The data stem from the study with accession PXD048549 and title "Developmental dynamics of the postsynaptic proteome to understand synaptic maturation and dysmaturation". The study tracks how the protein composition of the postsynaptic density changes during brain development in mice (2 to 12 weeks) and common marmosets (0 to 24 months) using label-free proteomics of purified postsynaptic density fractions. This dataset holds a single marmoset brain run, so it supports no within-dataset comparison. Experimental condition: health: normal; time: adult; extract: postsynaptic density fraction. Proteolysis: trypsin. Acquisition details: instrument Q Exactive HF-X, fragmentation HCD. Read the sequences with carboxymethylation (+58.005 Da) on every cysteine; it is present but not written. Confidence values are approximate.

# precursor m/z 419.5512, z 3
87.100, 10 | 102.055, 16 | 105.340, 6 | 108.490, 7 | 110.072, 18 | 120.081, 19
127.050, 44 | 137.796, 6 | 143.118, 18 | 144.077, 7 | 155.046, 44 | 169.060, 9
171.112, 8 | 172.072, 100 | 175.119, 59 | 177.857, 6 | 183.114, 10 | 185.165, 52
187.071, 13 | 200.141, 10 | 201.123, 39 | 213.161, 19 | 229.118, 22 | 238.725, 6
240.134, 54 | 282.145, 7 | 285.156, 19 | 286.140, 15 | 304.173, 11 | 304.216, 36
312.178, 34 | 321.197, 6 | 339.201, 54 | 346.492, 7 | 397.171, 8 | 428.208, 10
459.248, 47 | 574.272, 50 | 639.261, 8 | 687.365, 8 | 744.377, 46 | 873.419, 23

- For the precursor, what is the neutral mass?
  1255.632 Da. Working: subtract the proton mass 1.00728 from the m/z, then multiply by 3.

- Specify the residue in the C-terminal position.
  R, that is, arginine.

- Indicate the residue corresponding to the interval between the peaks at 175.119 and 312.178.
  The observed gap, 137.059, agrees with the residue mass of histidine (H), 137.059.

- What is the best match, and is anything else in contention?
  - GNLVEGLDFHR: very high, 99%

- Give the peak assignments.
  102.055 (imm(E)), 110.072 (imm(H)), 120.081 (imm(F)), 143.118 (internal GL-CO), 144.077 (a2), 155.046 (b2-NH3), 169.060 (internal EG-H2O), 171.112 (internal GL), 172.072 (b2), 175.119 (y1), 185.165 (internal LV-CO), 187.071 (internal EG), 201.123 (internal VE-CO), 213.161 (internal LV), 229.118 (internal VE), 285.156 (b3), 286.140 (internal VEG), 312.178 (y2), 428.208 (y7-H2O++), 459.248 (y3), 574.272 (y4), 687.365 (y5), 744.377 (y6), 873.419 (y7)

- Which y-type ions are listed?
  y1, y2, y3, y4, y5, y6 and y7.